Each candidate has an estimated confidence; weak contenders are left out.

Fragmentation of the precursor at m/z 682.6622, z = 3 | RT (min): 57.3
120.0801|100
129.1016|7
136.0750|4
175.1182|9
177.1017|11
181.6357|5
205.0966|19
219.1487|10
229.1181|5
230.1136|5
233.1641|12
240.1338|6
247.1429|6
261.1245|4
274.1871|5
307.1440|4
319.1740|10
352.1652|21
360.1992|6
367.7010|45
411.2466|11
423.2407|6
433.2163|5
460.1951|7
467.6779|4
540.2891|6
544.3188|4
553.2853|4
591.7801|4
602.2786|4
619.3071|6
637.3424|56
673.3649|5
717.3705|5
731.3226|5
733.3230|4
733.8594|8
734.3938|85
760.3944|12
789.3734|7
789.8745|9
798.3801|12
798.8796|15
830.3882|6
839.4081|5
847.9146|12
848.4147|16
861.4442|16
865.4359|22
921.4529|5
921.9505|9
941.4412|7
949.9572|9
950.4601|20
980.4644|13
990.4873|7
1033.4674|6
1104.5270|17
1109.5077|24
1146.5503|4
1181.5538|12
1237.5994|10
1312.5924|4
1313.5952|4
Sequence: FGFVETQKEDMPPEHVR
Match confidence: secure
Lower-ranked matches: -
Elemental formula: C91H136N24O28S
Precursor neutral mass: 2044.965 Da
Stretches of unproven order: T6-Q7
Peak annotations: {"Imm-F": 120.0801, "y1": 175.1182, "a2": 177.1017, "b2": 205.0966, "internal-FV-CO": 219.1487, "internal-VE": 229.1181, "internal-TQ": 230.1136, "internal-FV": 247.1429, "y2": 274.1871, "y5^2+": 319.1740, "b3": 352.1652, "y6^2+": 367.7010, "y3": 411.2466, "y7^2+": 433.2163, "y4": 540.2891, "y10^2+": 619.3071, "y5": 637.3424, "y6-NH3": 717.3705, "y12^2+": 733.8594, "y6": 734.3938, "y13-H2O^2+": 789.3734, "y13-NH3^2+": 789.8745, "y13^2+": 798.3801, "y13^2+ isotope": 798.8796, "y14-NH3^2+": 839.4081, "y14^2+": 847.9146, "y7-NH3": 848.4147, "y7": 865.4359, "y15^2+": 921.4529, "y15^2+ isotope": 921.9505, "y16-NH3^2+": 941.4412, "y16^2+": 949.9572, "y16^2+ isotope": 950.4601, "y8": 980.4644, "y9": 1109.5077, "b10": 1181.5538, "y10": 1237.5994, "b11": 1312.5924, "b11 isotope": 1313.5952}
Probably mixed in: LFNETSEALGGAR, 2+, precursor 682.84. Ions: y4 360.1992, y6 544.3188, y7 673.3649, y8 760.3944, y9 861.4442, y10 990.4873, y11 1104.5270

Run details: The sample comes from Arabidopsis thaliana. The sample: genotype: DCS3 overexpression (HA tag); treatment: immunoprecipitation bait DCS3 (HA tag). The proteins were cleaved with trypsin. Spectra were acquired by HCD fragmentation; the instrument was Orbitrap Fusion.